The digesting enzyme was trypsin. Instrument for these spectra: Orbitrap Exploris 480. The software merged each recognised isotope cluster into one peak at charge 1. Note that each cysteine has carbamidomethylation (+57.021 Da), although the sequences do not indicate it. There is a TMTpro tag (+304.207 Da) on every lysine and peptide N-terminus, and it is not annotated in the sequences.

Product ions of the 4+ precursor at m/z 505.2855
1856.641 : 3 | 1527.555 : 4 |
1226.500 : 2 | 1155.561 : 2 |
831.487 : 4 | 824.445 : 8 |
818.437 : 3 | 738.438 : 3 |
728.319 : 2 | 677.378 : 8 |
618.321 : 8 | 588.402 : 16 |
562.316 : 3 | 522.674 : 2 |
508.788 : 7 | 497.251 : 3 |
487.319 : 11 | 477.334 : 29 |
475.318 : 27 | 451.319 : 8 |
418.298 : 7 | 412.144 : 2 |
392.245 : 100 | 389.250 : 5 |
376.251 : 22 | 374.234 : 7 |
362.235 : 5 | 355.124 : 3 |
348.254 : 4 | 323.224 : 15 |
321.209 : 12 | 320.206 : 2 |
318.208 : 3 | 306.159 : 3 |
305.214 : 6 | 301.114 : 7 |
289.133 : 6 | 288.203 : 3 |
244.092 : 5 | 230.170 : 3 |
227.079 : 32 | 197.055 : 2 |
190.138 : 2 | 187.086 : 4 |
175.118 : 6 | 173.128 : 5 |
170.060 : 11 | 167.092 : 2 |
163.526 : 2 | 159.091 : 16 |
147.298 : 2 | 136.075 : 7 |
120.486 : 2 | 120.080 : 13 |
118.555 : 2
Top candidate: AVIQDQGALSINDTLR (80%); alternatively AVIQDQGALSLNDTLR (15%)
Mass alone cannot separate the I and L versions.
Neutral mass: 2017.113 Da
Explained peaks (top candidate): 175.12 [y1]; 288.20 [y2]; 301.11 [int DQG]; 305.21 [intact tag]; 348.25 [a1]; 376.25 [b1]; 389.25 [y3]; 475.32 [b2]; 588.40 [b3]; 618.32 [y5]; 818.44 [y7]; 831.49 [b5]